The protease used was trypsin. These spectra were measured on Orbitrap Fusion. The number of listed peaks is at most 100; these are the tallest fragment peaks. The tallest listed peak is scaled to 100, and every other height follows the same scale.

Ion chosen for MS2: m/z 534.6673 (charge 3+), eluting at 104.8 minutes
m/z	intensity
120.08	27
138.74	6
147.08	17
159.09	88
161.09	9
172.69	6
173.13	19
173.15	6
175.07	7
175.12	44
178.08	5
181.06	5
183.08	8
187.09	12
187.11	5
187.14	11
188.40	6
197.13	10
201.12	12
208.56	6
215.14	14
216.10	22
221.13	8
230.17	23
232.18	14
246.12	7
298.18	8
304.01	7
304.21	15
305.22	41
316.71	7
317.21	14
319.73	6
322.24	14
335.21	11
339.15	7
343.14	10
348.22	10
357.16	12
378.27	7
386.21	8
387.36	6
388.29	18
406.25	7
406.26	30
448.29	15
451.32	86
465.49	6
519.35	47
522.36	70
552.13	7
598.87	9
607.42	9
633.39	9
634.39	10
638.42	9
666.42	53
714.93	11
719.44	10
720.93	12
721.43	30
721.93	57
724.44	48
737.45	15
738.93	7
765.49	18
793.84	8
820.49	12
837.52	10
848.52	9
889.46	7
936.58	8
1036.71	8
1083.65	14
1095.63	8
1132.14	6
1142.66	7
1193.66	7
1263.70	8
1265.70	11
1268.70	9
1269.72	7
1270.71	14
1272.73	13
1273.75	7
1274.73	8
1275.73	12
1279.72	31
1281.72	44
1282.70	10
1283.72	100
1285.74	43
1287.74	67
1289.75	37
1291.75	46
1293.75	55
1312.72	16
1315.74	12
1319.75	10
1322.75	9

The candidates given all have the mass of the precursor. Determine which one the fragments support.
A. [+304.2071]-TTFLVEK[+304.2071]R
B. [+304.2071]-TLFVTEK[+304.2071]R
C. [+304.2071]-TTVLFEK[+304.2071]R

[+304.2071]-TLFVTEK[+304.2071]R, option B. b and y ions that find a matching peak: 5 for A, 11 for B and 5 for C.

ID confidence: 99%
What each peak is: 120.08 Imm-F; 175.12 y1; 304.21 y2^2; 305.22 intact tag; 378.27 a1; 406.26 b1; 519.35 b2; 598.87 y7^2; 607.42 y2; 638.42 a3; 666.42 b3; 719.44 y3-NH3; 765.49 b4; 820.49 y4-NH3; 837.52 y4; 848.52 b5-H2O; 936.58 y5; 1083.65 y6